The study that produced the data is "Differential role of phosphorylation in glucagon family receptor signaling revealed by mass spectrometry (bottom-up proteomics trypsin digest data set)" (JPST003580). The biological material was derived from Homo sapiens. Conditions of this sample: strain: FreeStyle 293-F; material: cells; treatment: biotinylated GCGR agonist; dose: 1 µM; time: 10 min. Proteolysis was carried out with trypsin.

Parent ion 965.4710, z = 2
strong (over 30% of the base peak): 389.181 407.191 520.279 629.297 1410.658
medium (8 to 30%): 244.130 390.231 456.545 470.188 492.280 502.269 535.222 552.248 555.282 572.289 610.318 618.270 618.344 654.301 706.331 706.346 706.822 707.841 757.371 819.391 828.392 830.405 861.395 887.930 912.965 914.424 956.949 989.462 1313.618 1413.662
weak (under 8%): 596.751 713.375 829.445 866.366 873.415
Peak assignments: 572.29 -> y5 | 629.30 -> y6 | 757.37 -> y7 | 828.39 -> y8 | 1313.62 -> y12 | 1410.66 -> y13 | 244.13 -> b2 | 407.19 -> b3 | 520.28 -> b4 | 861.40 -> b7 | 989.46 -> b8 | 389.18 -> b3-H2O | 502.27 -> b4-H2O | 492.28 -> a4 | 956.95 -> precursor-NH3²⁺ | 470.19 -> int. PDEQ
Ranked matches:
1. (+57.02)-VSYIPDEQIAQGPENGR (75%)
Observed mass: 1928.927 Da